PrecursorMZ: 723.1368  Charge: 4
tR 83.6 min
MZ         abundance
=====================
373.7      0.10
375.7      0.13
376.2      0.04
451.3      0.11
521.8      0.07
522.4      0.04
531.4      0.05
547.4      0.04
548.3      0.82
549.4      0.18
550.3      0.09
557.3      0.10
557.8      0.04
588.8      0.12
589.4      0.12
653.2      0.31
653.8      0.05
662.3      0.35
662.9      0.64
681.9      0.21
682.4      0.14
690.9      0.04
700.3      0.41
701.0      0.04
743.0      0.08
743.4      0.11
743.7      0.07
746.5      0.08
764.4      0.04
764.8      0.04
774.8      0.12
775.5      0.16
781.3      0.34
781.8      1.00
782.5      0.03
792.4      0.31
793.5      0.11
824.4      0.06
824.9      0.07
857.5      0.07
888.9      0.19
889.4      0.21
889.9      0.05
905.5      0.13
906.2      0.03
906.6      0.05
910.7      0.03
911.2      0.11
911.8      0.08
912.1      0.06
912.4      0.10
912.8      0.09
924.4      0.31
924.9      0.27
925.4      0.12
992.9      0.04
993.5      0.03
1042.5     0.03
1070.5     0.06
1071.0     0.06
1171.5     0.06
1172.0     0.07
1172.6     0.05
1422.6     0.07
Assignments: 375.7 is b4++; 451.3 is y1+; 521.8 is y6++; 548.3 is y2+ or b2+; 557.3 is y7++; 588.8 is b8++; 662.3 is b15+++; 681.9 is b10++; 700.3 is b16+++; 743.4 is b17+++; 764.4 is y10++; 774.8 is b11++; 781.3 is y18+++ or b18+++; 792.4 is y4+; 793.5 is y4+ 13C; 824.4 is b12++; 857.5 is y12++; 889.4 is b13++; 905.5 is y5+; 924.4 is b14++; 992.9 is b15++; 1042.5 is y6+; 1070.5 is y16++
Top hit: (+304.21)-SRSDVLVDADWVEAHIEDPK(+304.21)
Certainty: 99%
Alternative assignments: none
Modified residues: a TMTpro tag on the N-terminus and a TMTpro tag on K20; Formula: C115[13C]14H203N29[15N]4O41; Calculated mass: 2888.5165 Da; Precursor mass error: +0.5 ppm; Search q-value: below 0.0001; From protein: Sulfurtransferase (KY5_3789c, A0A291QBE7); Precursor neutral mass: 2888.518 Da; Order taken from the database: S1-D4, V5-D8, A9-D10, D18-P19

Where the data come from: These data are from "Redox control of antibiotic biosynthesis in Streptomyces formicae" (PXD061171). Sample organism: Streptomyces formicae. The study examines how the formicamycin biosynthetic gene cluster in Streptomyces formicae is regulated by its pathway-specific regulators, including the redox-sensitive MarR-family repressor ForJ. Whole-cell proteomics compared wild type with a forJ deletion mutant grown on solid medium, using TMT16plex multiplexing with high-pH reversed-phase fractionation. Sample conditions: material: whole-cell biomass; medium: SFM agar; time: 5 days growth. Digest: trypsin. Fragment spectra were generated by CID and measured on Orbitrap Eclipse. Fragment masses are of low resolution, good to about 0.5 m/z.